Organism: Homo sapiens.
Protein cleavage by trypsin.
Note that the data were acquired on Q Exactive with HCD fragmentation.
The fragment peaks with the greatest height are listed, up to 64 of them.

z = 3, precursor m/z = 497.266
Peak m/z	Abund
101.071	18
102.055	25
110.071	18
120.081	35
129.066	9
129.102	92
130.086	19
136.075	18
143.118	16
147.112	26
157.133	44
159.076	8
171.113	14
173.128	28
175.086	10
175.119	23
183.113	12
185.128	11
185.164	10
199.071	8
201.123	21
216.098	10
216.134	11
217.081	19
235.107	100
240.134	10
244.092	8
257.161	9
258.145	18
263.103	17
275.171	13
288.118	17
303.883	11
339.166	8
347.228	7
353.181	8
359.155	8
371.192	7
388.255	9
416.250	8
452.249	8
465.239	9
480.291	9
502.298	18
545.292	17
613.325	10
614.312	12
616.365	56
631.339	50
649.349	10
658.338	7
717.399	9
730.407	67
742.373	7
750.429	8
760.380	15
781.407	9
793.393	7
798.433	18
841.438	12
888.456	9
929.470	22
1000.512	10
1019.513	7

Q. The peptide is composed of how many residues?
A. 13 residues long.

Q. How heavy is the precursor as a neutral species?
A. The neutral mass is 1488.776 Da, from (m/z − 1.00728) × 3.

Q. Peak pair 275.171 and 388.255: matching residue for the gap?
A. The spacing comes out at 113.084. That corresponds to leucine or isoleucine (L/I), residue mass 113.084.

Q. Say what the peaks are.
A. 147.112 y1+ +K; 275.171 y2+ +Q; 388.255 y3+ +L; 502.298 y4+ +N; 631.339 y5+ +E; 730.407 y6+ +V; 216.134 b2+ +SK; 416.250 b4+ +SL; 545.292 b5+ +E; 760.380 b7+ +SQ; 129.102 y1-H2O+; 130.086 y1-NH3+; 257.161 y2-H2O+; 258.145 y2-NH3+; 613.325 y5-H2O+; 614.312 b6-H2O+; 742.373 b7-H2O+; 841.438 b8-H2O+; 101.071 imm(Q); 102.055 imm(E)

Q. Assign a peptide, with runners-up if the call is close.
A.
1. SKSLESQVENLQK (prob. 0.99)

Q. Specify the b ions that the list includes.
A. b2, b4, b5 and b7.

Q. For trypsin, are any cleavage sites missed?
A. Missed cleavage count: 1; located after K2.

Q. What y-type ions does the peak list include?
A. y1, y2, y3, y4, y5 and y6.